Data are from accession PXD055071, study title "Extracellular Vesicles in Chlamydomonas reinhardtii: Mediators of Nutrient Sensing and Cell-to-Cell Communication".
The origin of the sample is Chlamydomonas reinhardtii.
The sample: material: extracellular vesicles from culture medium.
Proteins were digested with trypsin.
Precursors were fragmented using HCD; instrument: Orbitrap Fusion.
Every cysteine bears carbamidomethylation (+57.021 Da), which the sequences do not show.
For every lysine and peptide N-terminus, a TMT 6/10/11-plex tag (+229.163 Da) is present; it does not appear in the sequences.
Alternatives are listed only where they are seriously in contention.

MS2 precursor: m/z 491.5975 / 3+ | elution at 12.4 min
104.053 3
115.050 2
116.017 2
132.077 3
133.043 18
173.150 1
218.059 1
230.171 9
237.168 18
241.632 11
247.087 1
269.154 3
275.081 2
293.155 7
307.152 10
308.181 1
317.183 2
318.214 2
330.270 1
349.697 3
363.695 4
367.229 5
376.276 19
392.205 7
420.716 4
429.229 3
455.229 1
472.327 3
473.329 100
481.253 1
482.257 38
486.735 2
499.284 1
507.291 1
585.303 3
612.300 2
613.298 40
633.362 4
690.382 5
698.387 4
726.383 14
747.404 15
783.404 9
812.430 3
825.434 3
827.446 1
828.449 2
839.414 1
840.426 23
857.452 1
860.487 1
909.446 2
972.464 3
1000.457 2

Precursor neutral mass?
1471.771 Da, found by subtracting 1.00728 from the m/z and multiplying the difference by 3.

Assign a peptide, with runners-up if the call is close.
1. HN(+0.98)MLGGCPK	high, 99%

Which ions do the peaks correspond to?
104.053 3 M immonium
115.050 2 int GG
116.017 2 ?
132.077 3 ?
133.043 18 C(cam) immonium
173.150 1 ?
218.059 1 int GC
230.171 9 intact tag
237.168 18 y2^2
241.632 11 b2^2
247.087 1 ?
269.154 3 ?
275.081 2 int GGC
293.155 7 ?
307.152 10 b3^2
308.181 1 ?
317.183 2 y3^2
318.214 2 ?
330.270 1 ?
349.697 3 ?
363.695 4 b4^2
367.229 5 b1
376.276 19 y1
392.205 7 b5^2
420.716 4 b6^2
429.229 3 ?
455.229 1 ?
472.327 3 ?
473.329 100 y2
481.253 1 ?
482.257 38 b2
486.735 2 ?
499.284 1 ?
507.291 1 ?
585.303 3 a3
612.300 2 ?
613.298 40 b3
633.362 4 y3
690.382 5 y4
698.387 4 a4
726.383 14 b4
747.404 15 y5
783.404 9 b5
812.430 3 a6
825.434 3 ?
827.446 1 ?
828.449 2 ?
839.414 1 ?
840.426 23 b6
857.452 1 ?
860.487 1 y6
909.446 2 ?
972.464 3 a7
1000.457 2 b7

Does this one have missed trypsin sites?
No missed sites.

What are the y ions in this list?
y1, y2, y3, y4, y5 and y6.

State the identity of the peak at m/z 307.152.
At m/z 307.152 the ion is b3^2, which denotes the first 3 residues (HNM), charge 2+.

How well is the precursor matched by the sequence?
The calculated value is m/z 491.5967, and the resulting error is +1.7 ppm.